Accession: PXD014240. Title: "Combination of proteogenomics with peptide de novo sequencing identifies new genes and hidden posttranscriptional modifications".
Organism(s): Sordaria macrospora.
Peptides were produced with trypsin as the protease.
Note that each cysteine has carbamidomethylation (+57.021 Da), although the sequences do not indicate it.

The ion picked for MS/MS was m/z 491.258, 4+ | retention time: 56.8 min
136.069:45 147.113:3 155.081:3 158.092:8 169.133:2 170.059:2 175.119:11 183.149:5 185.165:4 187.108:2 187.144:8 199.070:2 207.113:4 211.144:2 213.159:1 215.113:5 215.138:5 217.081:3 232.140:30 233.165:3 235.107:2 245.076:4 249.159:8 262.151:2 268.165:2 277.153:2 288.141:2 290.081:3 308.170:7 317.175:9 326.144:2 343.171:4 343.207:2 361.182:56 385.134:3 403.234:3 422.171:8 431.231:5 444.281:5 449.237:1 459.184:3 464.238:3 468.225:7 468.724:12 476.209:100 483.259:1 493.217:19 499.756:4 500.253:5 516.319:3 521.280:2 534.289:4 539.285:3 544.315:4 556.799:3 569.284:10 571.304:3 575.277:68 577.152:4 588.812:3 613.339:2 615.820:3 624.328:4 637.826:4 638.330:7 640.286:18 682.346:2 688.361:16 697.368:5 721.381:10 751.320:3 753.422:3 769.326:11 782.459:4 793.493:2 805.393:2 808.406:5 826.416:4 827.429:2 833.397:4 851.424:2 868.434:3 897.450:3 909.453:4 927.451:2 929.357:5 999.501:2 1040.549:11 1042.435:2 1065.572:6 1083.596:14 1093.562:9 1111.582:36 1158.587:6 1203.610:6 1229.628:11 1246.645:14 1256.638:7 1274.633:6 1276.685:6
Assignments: y1-17 at 158.092, y1 at 175.119, int(LV-28) at 185.165, int(TL-28) at 187.144, int(AY-28) at 207.113, int(LV) at 213.159, y2-17 at 215.113, int(TL) at 215.138, int(DE-28) at 217.081, y2 at 232.140, int(AY) at 235.107, int(DE) at 245.076, int(YL-28) at 249.159, int(YL) at 277.153, y5^2+ at 288.141, b3 at 308.170, y3-18 at 343.171, y3 at 361.182, int(TLAY) at 449.237, y4-17 at 459.184, b8^2+ at 464.238, y4 at 476.209, b5 at 569.284, y5 at 575.277, b11^2+ at 637.826, y6 at 688.361, b6 at 697.368, b7-18 at 808.406, b7 at 826.416, y7 at 851.424, b8-18 at 909.453, b8 at 927.451, b9 at 1040.549, a10 at 1083.596, b10-18 at 1093.562, b10 at 1111.582, b11-18 at 1256.638, b11 at 1274.633
Suggested sequence: LGHNFKETLAYLVDEGR (confidence 0.99)
Formula: C88H136N24O27 | Calculated monoisotopic mass: 1961.0007 Da | Intensity explained: 59% | Bond coverage: 13 of 16 | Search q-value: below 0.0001 | Species: Sordaria macrospora